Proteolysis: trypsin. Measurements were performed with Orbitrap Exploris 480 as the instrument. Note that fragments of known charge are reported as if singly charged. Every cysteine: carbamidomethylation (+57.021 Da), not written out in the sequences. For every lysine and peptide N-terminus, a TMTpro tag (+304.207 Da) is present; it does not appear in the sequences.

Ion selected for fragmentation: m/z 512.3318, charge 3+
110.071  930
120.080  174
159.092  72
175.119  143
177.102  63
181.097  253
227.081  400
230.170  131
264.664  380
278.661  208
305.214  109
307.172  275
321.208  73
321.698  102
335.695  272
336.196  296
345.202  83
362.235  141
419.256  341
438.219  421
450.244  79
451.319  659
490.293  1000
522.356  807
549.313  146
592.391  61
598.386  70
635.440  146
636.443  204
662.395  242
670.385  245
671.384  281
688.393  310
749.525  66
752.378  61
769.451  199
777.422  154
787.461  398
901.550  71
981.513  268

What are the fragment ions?
451.319: y(1); 522.356: y(2); 635.440: y(3); 362.235: b(1); 490.293: b(2); 688.393: b(4); 787.461: b(5); 670.385: b(4)-H2O; 769.451: b(5)-H2O; 305.214: cleaved tag

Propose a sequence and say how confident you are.
* GQPTVILAK (prob. 0.99)

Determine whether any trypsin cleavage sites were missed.
Count: 0.